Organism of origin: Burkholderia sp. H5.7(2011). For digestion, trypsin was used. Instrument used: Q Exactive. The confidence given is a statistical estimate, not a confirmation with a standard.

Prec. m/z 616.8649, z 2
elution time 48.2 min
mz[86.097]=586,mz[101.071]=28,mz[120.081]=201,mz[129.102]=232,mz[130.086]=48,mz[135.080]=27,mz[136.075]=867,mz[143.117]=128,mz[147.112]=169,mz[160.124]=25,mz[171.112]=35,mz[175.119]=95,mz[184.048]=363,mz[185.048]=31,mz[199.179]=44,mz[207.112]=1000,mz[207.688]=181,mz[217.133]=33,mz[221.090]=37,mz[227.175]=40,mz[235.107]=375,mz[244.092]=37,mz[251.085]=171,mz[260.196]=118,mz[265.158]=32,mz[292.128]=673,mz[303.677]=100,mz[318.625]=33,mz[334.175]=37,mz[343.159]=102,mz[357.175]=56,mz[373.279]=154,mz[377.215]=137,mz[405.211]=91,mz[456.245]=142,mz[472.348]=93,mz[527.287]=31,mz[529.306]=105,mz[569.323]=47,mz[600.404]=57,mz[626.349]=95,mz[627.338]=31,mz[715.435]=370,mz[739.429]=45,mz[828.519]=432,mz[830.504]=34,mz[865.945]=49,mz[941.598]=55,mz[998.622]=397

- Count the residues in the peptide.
  It contains 11 residues.

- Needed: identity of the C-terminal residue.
  Lysine [K].

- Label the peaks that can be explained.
  86.097 imm. L/I, 101.071 imm. Q, 129.102 y1-18, 130.086 y1-17, 136.075 imm. Y, 143.117 int. GL-28, 147.112 y1, 171.112 int. GL, 199.179 int. LI-28, 207.112 a2, 221.090 int. YG, 227.175 int. LI, 235.107 b2, 244.092 int. DQ, 260.196 y2, 292.128 b3, 334.175 int. YGL, 343.159 int. DQV, 357.175 int. IDQ, 373.279 y3, 377.215 a4, 405.211 b4, 456.245 int. IDQV, 472.348 y4, 600.404 y5, 715.435 y6, 828.519 y7, 941.598 y8, 998.622 y9

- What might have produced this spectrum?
  AYGLIDQVLLK
Probability: 99%

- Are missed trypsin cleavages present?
  None were missed.

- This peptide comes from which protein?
  ATP-dependent Clp protease proteolytic subunit (clpP, A0A103ZNE4, Burkholderia cepacia), residues 205 to 215; number of other genes with the same peptide: 1.

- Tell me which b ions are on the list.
  b2, b3 and b4.

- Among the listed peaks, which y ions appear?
  y1, y2, y3, y4, y5, y6, y7, y8 and y9.